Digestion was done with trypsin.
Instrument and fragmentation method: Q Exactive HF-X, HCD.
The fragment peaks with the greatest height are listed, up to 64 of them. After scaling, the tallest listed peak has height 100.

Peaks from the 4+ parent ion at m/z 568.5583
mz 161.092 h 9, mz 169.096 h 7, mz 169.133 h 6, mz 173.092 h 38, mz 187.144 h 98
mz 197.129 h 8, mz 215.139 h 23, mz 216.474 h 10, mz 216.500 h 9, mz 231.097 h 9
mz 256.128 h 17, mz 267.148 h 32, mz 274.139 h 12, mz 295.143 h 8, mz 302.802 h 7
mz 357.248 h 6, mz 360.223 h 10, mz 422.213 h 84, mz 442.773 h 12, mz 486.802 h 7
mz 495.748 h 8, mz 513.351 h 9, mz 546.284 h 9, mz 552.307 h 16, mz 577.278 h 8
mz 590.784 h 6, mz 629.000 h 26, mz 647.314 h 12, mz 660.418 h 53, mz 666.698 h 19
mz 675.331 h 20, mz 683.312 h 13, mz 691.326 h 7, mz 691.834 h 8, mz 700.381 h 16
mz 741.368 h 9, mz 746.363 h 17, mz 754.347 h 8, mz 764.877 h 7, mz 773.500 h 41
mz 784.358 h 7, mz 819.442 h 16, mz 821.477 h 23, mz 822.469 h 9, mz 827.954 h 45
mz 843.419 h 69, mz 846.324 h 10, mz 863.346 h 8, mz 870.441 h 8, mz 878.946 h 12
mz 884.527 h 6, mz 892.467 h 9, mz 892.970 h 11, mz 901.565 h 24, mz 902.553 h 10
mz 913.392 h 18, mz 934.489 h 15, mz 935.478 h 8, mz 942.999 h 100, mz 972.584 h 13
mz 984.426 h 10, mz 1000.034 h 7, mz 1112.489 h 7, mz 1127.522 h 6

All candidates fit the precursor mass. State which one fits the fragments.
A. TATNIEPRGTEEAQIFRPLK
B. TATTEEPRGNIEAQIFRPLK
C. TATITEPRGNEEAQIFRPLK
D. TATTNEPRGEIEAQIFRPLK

C fits best. Match counts for b and y ions: 11 for A, 11 for B, 16 for C and 11 for D.

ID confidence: 0.99
Assignments:
357.248	y3
513.351	y4
660.418	y5
773.500	y6
901.565	y7
972.584	y8
486.802	y8(2+)
827.954	y14(2+)
552.307	y14(3+)
892.467	y15(2+)
942.999	y16(2+)
629.000	y16(3+)
666.698	y17(3+)
700.381	y18(3+)
173.092	b2
274.139	b3
884.527	y7-17
442.773	y7-17(2+)
819.442	y14-17(2+)
934.489	y16-17(2+)
256.128	b3-18
577.278	b11-17(2+)
187.144	int. TI-28
197.129	int. TI-18
215.139	int. TI
231.097	int. TE
683.312	int. PRGNEE
892.970	y15(2+)+i